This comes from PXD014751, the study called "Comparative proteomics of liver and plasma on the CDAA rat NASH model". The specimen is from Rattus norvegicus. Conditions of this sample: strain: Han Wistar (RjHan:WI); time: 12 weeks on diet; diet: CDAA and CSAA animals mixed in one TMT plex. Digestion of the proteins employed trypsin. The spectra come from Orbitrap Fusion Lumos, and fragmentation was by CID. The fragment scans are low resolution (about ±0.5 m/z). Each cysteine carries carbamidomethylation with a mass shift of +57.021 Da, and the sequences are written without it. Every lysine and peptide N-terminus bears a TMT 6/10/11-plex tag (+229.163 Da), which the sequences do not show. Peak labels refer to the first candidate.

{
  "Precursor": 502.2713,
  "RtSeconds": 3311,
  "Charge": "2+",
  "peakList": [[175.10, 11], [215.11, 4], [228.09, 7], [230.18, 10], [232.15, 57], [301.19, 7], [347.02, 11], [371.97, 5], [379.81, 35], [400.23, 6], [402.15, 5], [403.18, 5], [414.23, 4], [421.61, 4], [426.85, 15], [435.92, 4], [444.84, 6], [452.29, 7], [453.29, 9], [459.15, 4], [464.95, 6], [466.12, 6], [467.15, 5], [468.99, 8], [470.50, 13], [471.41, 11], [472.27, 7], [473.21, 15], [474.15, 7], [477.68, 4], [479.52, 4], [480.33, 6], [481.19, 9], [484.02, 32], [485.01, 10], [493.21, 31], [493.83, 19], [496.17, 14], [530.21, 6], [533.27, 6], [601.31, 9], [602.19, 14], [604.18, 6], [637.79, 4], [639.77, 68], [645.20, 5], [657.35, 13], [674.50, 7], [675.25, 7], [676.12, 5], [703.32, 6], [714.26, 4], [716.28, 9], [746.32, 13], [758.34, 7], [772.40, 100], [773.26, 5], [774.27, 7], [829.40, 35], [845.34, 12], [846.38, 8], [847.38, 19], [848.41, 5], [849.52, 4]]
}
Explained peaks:
175.10: y1 +R
232.15: y2 +G
347.02: y3 +D
533.27: y5 +GE
604.18: y6 +A
703.32: y7 +V
301.19: b1 +A
400.23: b2 +V
657.35: b5 +AGE
772.40: b6 +D
829.40: b7 +G
215.11: y2-NH3
459.15: y4-NH3
453.29: b3-H2O
493.21: prec-H2O(2+)
773.26: b6 isotope
Shortlist:
#1 AVAGEDGR (almost certain)
Chemical formula: C38[13C]4H71N12[15N]O15
Calculated mass: 1002.5297 Da
Error: -1.7 ppm
Explained intensity: 39%
Protein match: Heterogeneous nuclear ribonucleoprotein C (Hnrnpc, G3V9R8)
Protein's organism: Rattus norvegicus
Cleavage: one end was not made by the enzyme
Residues whose order the peaks leave open: G4-E5